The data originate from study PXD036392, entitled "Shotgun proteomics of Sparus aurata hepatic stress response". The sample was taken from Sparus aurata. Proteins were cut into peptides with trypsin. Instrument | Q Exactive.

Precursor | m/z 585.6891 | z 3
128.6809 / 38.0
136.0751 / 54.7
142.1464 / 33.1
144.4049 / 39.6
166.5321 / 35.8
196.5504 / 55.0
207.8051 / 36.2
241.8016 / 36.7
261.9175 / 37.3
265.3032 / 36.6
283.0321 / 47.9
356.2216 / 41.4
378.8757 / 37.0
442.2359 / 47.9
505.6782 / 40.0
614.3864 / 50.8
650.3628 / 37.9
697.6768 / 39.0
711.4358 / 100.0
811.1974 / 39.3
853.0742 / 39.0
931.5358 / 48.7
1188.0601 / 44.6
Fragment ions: 711.44 y7 | 614.39 y6 | 931.54 b9 | 356.22 y7^2 | 650.36 b6
Peptide call: LAVTHQPLALPPGLTVK
Match probability: 0.90
PTMs: none
Calculated monoisotopic mass: 1754.0454 Da
Mass error: +0.0 ppm
Species: Sparus aurata